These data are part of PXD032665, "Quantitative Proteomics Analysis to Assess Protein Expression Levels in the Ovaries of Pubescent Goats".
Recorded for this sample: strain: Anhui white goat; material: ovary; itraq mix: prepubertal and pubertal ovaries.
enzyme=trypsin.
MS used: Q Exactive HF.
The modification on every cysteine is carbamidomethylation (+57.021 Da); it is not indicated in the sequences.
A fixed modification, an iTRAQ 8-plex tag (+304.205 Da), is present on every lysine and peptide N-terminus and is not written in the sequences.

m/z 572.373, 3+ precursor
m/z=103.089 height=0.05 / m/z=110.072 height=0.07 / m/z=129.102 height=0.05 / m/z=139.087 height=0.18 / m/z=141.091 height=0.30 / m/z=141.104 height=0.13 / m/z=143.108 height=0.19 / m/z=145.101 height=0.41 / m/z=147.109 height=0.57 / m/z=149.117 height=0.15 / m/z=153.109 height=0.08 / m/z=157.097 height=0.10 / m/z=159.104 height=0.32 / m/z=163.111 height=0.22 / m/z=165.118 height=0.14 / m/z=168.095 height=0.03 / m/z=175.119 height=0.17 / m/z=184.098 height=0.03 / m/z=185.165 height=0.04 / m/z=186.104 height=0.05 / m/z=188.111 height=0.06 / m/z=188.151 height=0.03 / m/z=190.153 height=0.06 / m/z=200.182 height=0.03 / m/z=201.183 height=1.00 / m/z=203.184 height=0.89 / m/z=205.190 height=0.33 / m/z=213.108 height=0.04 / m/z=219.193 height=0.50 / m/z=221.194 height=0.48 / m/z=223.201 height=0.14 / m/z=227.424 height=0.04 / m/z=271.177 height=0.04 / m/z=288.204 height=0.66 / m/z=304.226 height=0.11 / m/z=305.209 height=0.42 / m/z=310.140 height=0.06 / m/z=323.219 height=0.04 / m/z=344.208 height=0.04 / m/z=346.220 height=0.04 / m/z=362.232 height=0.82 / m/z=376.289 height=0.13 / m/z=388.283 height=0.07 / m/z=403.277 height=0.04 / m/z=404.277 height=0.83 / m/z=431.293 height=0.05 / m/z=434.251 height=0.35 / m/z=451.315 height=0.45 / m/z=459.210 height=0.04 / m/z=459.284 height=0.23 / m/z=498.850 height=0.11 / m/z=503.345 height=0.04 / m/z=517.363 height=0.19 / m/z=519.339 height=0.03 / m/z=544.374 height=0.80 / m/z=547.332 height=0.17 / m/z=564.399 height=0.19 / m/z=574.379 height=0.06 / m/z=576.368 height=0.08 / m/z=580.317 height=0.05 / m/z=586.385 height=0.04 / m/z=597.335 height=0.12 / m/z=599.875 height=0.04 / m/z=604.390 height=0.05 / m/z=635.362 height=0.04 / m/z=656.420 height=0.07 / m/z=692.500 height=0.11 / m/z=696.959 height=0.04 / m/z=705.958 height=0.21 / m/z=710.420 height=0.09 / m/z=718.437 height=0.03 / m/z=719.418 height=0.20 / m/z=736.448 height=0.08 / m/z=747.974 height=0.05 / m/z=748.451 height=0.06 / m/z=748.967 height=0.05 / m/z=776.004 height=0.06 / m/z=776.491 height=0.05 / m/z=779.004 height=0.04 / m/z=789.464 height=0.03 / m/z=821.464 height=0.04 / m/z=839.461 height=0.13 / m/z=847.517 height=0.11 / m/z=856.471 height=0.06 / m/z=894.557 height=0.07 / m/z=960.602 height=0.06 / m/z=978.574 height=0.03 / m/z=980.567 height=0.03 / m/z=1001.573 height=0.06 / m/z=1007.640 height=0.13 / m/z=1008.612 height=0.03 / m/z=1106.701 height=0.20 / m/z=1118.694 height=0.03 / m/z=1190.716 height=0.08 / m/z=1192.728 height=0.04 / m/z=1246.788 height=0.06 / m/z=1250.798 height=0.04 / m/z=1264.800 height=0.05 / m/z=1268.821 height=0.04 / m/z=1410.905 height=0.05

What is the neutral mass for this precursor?
The m/z less the proton mass (1.00728), all multiplied by 3, is 1714.097 Da.

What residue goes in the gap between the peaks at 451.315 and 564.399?
The step is 113.084; leucine or isoleucine (L/I) has residue mass 113.084 and matches it.

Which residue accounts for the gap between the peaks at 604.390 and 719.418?
Difference 115.028, in line with aspartate (D) (residue mass 115.027).

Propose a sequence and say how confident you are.
#1 VLSDKLK	0.99

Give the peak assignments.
{"305.209": "whole tag", "404.277": "b1", "451.315": "y1", "498.850": "y3(2+)", "517.363": "b2", "564.399": "y2", "576.368": "b5(2+)", "586.385": "b3-H2O", "599.875": "y5(2+)", "604.390": "b3", "656.420": "y6(2+)", "719.418": "b4", "1246.788": "b6-H2O", "1264.800": "b6"}

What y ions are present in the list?
y1, y2, y3, y5 and y6.

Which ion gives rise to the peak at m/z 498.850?
The ion at m/z 498.850 is y3(2+), corresponding to the last 3 residues (KLK), charge 2+.

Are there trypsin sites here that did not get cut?
Yes, 1; the enzyme did not cut after K5.